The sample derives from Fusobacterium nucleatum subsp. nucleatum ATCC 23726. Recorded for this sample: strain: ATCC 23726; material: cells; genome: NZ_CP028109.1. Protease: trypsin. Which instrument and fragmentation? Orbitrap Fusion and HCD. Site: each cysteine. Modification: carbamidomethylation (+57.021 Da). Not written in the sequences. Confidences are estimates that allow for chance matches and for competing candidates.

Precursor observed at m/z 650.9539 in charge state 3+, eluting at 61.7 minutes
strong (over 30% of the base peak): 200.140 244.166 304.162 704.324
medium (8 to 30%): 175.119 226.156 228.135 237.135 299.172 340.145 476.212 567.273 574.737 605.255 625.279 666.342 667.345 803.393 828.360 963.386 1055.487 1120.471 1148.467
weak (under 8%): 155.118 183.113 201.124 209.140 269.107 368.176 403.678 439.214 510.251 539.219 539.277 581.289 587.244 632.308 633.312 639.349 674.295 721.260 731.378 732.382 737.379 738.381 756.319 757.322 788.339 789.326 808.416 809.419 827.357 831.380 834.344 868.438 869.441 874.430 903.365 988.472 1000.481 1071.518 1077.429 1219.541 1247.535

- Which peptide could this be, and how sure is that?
  SSDCRDLENAVVEGDER
Confidence: almost certain, 99%

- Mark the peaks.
  704.324 is y6, 304.162 is y2, 605.255 is y5, 803.393 is y7, 476.212 is y4, 1148.467 is b10, 963.386 is b8, 1120.471 is a10, 574.737 is b10(2+), 175.119 is y1, 1077.429 is b9, 721.260 is b6, 834.344 is b7, 1247.535 is b11, 874.430 is y8, 1219.541 is a11, 539.219 is b9(2+), 988.472 is y9, 587.244 is y5-18, 831.380 is y14(2+)

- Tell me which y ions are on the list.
  y1, y2, y4, y5, y6, y7, y8, y9 and y14.

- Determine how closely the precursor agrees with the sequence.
  From the calculated m/z, 650.9534, an error of +0.7 ppm follows.